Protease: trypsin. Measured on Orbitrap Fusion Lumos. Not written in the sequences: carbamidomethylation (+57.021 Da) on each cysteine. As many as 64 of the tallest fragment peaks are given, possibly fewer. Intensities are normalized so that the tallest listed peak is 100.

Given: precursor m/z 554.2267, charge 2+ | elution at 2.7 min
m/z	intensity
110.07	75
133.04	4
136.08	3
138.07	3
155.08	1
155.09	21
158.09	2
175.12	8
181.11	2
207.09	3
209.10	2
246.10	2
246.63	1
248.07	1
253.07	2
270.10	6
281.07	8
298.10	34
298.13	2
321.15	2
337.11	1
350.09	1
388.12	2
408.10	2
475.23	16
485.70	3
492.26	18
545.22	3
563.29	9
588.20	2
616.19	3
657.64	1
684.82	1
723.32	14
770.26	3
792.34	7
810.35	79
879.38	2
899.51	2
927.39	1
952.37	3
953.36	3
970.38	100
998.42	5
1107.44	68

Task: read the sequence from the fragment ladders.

Neutral precursor mass: 1106.439 Da, from m/z 554.2267 at charge 2+.

Stepping through the y ions from the C-terminus, beginning from water plus a proton (19.018):
y1 175.12: +156.10 = R
y ion 492.26: +317.14 = a gap (residues unknown)
y ion 563.29: +71.03 = A
y ion 723.32: +160.03 = C(+57.02)
y ion 810.35: +87.03 = S
y ion 970.38: +160.03 = C(+57.02)
From the end of the y ladder to the whole peptide (MH+): 137.07 = H

b series, N-terminal residue first, counted from a proton (1.007):
b2 298.10: +297.09 = a gap that fits C(+57.02) + H (order open)
b ion 616.19: +318.09 = a gap (residues unknown)
b ion 770.26: +154.07 = a gap that fits G + P (order open)
The gap from the last b ion to the whole peptide (MH+, less water) is 319.18, which corresponds to a gap that fits R + Y (order open)

The complement of y 175.12 lies 163.07 from b 770.26: Y

Sequence with mass gaps: HCSCA[154.07 Da]YR.

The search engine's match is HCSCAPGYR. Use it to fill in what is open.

Gap 154.07 -> PG (154.074)
Total: 1106.439 Da calculated, 1106.439 Da from the precursor.

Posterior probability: 0.99
Fragment assignments: 110.07 [imm(H)], 133.04 [imm(C(cam))], 136.08 [imm(Y)], 155.08 [int(PG)], 158.09 [y1-NH3], 175.12 [y1], 246.63 [y4 2+], 248.07 [int(CS)], 270.10 [a2], 298.10 [b2], 321.15 [y2-NH3], 408.10 [int(CSC)], 475.23 [y4-NH3], 485.70 [y8 2+], 492.26 [y4], 545.22 [precursor-H2O 2+], 563.29 [y5], 616.19 [b5], 723.32 [y6], 770.26 [b7], 792.34 [y7-H2O], 810.35 [y7], 952.37 [y8-H2O], 953.36 [y8-NH3], 970.38 [y8], 1107.44 [precursor]